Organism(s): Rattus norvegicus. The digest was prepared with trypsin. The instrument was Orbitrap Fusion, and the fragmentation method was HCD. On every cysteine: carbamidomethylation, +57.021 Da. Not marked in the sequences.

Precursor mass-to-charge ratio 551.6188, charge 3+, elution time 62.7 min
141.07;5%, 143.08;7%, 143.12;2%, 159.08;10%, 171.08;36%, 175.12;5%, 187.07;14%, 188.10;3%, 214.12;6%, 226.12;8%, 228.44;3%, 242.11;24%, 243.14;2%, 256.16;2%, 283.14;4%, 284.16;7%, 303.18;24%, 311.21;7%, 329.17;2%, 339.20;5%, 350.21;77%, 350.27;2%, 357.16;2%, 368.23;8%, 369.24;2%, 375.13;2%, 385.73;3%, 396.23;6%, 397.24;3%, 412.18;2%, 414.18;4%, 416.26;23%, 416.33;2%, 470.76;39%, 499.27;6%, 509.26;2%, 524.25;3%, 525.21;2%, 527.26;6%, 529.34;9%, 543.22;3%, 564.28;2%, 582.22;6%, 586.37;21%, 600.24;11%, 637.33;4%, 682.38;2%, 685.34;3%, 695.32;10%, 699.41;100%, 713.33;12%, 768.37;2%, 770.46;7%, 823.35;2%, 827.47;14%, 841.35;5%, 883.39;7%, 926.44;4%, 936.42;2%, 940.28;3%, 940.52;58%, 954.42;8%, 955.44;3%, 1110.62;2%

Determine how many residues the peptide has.
Residues: 18.

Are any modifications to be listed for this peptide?
Yes, it is modified: oxidation on P9 and oxidation on P12.

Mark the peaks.
175.12 is y1, 303.18 is y3, 416.26 is y4, 529.34 is y5, 586.37 is y6, 699.41 is y7, 350.21 is y7++, 385.73 is y8++, 827.47 is y9, 940.52 is y10, 470.76 is y10++, 1110.62 is y12, 187.07 is b2, 375.13 is b4, 543.22 is b6, 600.24 is b7, 713.33 is b8, 883.39 is b10, 682.38 is y7-NH3, 525.21 is b6-H2O, 695.32 is b8-H2O, 936.42 is b11-H2O, 159.08 is a2, 685.34 is a8, 143.08 is internal P(ox)G-CO, 171.08 is internal P(ox)G, 226.12 is internal GPA, 242.11 is internal P(ox)GA, 283.14 is internal GPAG, 284.16 is internal GIP(ox), 339.20 is internal PAGI, 357.16 is internal MGPA, 397.24 is internal P(ox)GLL

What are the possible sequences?
- GEMGPAGIP(ox)GAP(ox)GLLGAR - 0.90

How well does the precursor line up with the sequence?
The error is -0.4 ppm relative to the theoretical m/z of 551.6190.

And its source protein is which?
Collagen alpha-1(III) chain (Col3a1, P13941), residues 395 to 412.